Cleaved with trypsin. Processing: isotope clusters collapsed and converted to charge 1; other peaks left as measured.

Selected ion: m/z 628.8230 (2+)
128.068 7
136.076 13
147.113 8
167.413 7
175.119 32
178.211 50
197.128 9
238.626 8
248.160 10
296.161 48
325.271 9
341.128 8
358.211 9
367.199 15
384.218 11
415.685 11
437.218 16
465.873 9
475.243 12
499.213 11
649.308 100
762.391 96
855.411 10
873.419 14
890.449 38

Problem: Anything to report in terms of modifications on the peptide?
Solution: Yes; cyclisation to pyroglutamate on the N-terminus.

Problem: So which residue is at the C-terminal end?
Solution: Residue: arginine (R).

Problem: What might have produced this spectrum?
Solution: [Gln->pyro-Glu]-QLAAQLSSHYR
Reliability: 99%
Other candidates: nothing close

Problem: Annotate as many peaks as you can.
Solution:
136.076 immonium Y
175.119 y1
197.128 a2
296.161 b3
367.199 b4
437.218 y7-17^2
475.243 y3
649.308 y5
762.391 y6
873.419 y7-17
890.449 y7

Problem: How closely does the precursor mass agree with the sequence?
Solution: m/z (calc) = 628.8227; error = +0.4 ppm.

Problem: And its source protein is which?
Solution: Active breakpoint cluster region-related protein (LOC113499010, A0A7E5W3B9, Trichoplusia ni), residues 1243 to 1253.

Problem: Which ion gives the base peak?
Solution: mz=649.308; ion=y5; description=the last 5 residues (SSHYR), charge 1+

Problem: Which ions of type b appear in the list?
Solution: b3 and b4.